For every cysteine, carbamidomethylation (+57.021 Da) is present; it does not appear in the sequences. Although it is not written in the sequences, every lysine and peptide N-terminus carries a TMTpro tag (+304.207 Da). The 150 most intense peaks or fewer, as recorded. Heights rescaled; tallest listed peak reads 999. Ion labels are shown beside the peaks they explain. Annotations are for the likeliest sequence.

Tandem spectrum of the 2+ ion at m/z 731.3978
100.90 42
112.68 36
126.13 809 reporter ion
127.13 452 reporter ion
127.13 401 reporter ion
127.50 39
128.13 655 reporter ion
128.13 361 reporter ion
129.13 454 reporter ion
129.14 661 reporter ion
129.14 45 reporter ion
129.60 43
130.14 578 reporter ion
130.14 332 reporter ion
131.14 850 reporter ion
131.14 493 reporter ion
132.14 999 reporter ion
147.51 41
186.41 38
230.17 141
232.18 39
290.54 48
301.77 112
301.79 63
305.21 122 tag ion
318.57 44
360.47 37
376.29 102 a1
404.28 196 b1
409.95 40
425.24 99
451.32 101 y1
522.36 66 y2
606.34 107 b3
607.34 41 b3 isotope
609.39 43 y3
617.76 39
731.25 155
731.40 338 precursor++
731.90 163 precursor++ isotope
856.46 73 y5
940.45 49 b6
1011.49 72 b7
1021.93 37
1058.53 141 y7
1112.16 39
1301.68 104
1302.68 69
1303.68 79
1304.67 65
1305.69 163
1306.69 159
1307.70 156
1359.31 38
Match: VSDCSSAK (prob. 99%)
Modifications: only the fixed ones; Matched intensity: 82%; Backbone bonds with an ion: 5 of 7; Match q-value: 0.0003; Neutral mass: 1460.781 Da; Residues the ladder does not order: S2-D3, C4-S5

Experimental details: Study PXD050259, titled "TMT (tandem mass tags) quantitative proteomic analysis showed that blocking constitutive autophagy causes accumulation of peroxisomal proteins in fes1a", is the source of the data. This sample is of Arabidopsis thaliana origin. Experimental condition: material: seedlings; medium: MS solid medium. The enzyme used for digestion was trypsin. Mass spectrometer: Q Exactive HF. Fragmentation method: HCD.